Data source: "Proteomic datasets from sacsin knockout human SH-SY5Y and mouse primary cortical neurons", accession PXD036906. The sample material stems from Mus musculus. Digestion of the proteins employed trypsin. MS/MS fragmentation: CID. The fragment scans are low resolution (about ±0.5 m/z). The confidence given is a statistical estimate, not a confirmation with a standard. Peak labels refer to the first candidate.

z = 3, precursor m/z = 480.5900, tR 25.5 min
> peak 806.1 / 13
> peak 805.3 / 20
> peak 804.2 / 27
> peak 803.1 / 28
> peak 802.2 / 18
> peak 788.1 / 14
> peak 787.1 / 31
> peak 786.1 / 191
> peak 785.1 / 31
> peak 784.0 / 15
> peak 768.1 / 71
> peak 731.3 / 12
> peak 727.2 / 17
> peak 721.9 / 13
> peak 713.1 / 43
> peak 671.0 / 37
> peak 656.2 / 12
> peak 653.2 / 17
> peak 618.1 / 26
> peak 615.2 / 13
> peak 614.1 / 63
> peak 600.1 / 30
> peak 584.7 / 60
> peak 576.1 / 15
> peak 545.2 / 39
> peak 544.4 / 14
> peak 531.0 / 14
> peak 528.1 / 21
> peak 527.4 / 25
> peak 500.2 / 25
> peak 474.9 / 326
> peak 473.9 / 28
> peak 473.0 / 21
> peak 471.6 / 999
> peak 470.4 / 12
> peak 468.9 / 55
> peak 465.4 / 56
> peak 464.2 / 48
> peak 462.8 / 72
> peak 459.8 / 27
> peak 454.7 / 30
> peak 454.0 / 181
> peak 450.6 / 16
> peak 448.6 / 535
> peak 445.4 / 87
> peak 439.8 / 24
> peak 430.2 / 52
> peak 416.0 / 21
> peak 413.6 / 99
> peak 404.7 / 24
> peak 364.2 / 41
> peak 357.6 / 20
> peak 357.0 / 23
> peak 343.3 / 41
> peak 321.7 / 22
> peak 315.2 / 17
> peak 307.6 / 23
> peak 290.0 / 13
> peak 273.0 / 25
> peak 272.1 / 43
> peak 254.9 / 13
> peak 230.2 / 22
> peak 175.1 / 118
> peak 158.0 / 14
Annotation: 175.1 y1+ +R, 272.1 y2+ +P, 500.2 y4+ +NN, 364.2 y6++ +LN, 448.6 y8++ +PA, 545.2 b4+, 413.6 b7++ +PAL, 430.2 a3+, 474.9 prec-H2O+++
Likeliest peptide: [TMT6plex]-NGGSPALNNNPR [0.99]
Modified residues: a TMT 6/10/11-plex tag on the N-terminus; Chemical formula: C56[13C]4H99N20[15N]O20; Monoisotopic mass: 1438.7480 Da; Precursor error: +0.1 ppm; Explained intensity: 31%; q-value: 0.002; Precursor neutral mass: 1438.748 Da; Order not shown by the fragments: N1-S4, P5-A6